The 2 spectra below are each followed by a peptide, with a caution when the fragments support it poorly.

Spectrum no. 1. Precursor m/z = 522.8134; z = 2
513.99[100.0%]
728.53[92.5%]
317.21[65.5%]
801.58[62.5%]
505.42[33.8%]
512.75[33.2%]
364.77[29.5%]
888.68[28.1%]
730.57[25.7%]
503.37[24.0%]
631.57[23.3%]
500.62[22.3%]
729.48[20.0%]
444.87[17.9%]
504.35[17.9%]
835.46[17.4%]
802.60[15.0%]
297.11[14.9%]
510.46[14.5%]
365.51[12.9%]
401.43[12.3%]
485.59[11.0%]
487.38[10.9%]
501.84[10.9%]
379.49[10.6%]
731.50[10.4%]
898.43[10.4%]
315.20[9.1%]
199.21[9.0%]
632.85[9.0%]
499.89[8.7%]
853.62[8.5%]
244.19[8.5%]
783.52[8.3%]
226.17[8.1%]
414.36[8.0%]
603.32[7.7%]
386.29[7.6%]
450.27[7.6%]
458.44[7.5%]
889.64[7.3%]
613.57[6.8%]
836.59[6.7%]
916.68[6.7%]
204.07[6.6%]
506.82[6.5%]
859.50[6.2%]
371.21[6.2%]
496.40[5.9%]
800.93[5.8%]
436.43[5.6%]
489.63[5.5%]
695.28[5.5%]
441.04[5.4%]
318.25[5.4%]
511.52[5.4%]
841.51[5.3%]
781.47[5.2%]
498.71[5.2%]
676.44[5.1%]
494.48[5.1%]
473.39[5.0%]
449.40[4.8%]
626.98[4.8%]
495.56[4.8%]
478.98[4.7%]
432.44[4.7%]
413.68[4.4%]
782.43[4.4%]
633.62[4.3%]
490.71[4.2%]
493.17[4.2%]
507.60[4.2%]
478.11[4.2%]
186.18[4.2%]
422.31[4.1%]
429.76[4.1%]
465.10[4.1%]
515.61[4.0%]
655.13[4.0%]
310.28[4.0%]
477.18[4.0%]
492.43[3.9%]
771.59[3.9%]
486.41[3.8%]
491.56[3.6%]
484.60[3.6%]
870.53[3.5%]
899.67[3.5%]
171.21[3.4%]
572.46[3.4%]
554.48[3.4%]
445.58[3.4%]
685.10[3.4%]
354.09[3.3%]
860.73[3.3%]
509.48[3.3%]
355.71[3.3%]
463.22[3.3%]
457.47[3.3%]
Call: (cam)-VSAVKADLGK
Match probability: 75%
Labelled peaks: 186.18 y2-H2O | 226.17 b2-H2O | 244.19 b2 | 315.20 b3 | 317.21 y3 | 364.77 b7^2 | 401.43 y8^2 | 414.36 b4 | 432.44 y4 | 444.87 y9^2 | 503.37 y5 | 513.99 prec-H2O^2 | 631.57 y6 | 728.53 b7 | 729.48 b7 13C | 730.57 y7 | 731.50 y7 13C | 801.58 y8 | 802.60 y8 13C | 841.51 b8 | 888.68 y9 | 889.64 y9 13C

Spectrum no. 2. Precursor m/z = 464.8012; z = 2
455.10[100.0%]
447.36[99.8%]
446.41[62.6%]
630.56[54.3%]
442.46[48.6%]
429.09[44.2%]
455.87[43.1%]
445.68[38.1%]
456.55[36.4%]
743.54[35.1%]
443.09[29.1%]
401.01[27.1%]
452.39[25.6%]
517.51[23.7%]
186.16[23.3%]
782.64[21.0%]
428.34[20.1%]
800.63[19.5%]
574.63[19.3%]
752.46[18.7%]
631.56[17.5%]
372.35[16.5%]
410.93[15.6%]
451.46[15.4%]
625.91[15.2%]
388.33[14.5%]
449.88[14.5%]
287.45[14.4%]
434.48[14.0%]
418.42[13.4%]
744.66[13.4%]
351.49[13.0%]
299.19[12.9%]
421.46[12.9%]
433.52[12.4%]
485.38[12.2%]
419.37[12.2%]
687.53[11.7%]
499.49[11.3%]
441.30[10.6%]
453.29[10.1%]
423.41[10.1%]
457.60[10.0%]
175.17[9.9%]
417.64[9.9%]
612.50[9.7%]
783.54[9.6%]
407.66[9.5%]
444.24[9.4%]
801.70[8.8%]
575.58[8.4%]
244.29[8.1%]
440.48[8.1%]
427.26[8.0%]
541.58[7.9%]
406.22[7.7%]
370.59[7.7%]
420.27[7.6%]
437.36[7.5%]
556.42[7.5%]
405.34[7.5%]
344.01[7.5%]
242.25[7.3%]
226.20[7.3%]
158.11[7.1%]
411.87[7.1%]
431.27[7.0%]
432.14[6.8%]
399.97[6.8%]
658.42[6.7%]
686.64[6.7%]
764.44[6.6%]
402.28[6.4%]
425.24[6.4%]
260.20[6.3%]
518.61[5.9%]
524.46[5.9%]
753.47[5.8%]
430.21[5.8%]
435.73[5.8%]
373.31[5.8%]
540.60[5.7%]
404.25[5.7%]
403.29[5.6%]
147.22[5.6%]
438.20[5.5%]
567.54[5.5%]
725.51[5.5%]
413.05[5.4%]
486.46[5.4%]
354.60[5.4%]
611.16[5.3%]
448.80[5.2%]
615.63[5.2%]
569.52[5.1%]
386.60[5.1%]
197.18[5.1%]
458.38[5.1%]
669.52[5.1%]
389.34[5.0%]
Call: (cam)-AGLLEKLK
Match probability: 75%
Labelled peaks: 147.22 y1 | 158.11 a2 | 186.16 b2 | 242.25 y2-H2O | 260.20 y2 | 299.19 b3 | 372.35 y6^2 | 388.33 y3 | 389.34 y3 13C | 401.01 y7^2 | 517.51 y4 | 518.61 y4 13C | 612.50 y5-H2O | 630.56 y5 | 631.56 y5 13C | 669.52 b6 | 743.54 y6 | 744.66 y6 13C | 782.64 b7 or y7-H2O | 800.63 y7 | 801.70 y7 13C

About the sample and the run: The sample is from Mus musculus. Digestion was done with trypsin. MS used: LTQ Orbitrap. Fragment tolerance: 0.5 m/z.